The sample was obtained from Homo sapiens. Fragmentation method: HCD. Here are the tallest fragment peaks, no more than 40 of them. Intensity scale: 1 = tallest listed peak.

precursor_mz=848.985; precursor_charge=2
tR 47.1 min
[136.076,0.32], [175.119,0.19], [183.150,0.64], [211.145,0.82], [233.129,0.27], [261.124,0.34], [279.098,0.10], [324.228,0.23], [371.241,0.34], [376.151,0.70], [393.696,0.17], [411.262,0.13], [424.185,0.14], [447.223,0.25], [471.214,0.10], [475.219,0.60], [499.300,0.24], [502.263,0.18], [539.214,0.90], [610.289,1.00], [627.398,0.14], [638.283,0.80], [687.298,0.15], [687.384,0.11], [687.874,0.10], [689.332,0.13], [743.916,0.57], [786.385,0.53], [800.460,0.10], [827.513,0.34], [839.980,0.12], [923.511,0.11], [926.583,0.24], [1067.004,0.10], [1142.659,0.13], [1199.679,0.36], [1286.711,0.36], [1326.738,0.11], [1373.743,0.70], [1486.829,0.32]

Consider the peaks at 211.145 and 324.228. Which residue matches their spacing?
Observed 113.083, residue mass 113.084, matched to leucine or isoleucine (L/I).

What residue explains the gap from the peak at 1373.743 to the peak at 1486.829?
A difference of 113.086 is observed; it matches leucine or isoleucine (L/I), residue mass 113.084.

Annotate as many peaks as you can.
b2+	211.145
y13+	1373.743
a2+	183.150
y14++	743.916
y12+	1286.711
y11+	1199.679
y3+	371.241
y7+	827.513
y14+	1486.829
y4+	499.300
y8+	926.583
b3+	324.228
y1+	175.119
y5+	627.398
y10+	1142.659
b4+	411.262
precursor-H2O++	839.980
b13+	1326.738
y15++	800.460

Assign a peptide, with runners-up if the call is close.
PIISSGSEVSLKQPVR
Match probability: 0.99

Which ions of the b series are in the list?
b2, b3, b4 and b13.

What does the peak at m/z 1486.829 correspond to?
The signal at m/z 1486.829 corresponds to y14+, namely the last 14 residues (ISSGSEVSLKQPVR), charge 1+.